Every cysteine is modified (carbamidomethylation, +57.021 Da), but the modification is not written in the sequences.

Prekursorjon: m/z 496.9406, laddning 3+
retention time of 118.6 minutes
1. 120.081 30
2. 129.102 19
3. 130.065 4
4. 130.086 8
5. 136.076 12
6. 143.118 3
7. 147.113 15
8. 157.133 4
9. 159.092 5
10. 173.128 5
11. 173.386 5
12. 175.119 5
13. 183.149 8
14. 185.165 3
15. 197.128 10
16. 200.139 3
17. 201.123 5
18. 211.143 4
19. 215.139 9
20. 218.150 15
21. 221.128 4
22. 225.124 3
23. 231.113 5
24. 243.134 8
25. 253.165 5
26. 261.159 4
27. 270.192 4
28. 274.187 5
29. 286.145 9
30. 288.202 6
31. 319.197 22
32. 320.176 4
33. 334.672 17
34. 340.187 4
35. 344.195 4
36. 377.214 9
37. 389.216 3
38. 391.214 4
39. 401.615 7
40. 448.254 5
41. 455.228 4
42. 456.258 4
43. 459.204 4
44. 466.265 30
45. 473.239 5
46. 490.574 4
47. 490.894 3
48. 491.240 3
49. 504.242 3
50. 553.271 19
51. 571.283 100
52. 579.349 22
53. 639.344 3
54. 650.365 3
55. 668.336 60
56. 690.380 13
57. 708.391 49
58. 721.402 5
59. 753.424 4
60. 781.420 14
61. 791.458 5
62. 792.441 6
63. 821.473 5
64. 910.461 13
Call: IREGDPLEIFTAK
How sure: 0.99
Alternatives: nothing close
Calculated monoisotopic mass: 1487.7984 Da
Precursor error: +1.1 ppm
Share of listed intensity explained: 78%
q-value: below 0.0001
Neutral mass: 1487.800 Da
Stretches of unproven order: I1-R2, E3-G4
Marked peaks:
mz,ion
120.08,imm(F)
129.10,y1-H2O
130.09,y1-NH3
147.11,y1
183.15,internal PL-CO
200.14,y2-H2O
201.12,y2-NH3
211.14,internal PL
215.14,internal LE-CO
218.15,y2
225.12,y4-NH3++
243.13,internal LE
253.17,b2-NH3
261.16,internal IF
270.19,b2
286.15,b5++
319.20,y3
334.67,b6++
340.19,internal PLE
391.21,b7++
448.25,y4-H2O
456.26,b4
466.27,y4
553.27,b5-H2O
571.28,b5
579.35,y5
668.34,b6
690.38,y6-H2O
708.39,y6
753.42,a7
781.42,b7
821.47,y7
910.46,b8

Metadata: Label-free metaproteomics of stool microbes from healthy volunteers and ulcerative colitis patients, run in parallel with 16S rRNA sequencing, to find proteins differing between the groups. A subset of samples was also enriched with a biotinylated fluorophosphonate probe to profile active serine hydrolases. Experimental condition: organism: human gut microbiota; material: fecal microbes (stool). Proteins were subjected to digestion with trypsin. Acquisition: HCD on Orbitrap Fusion.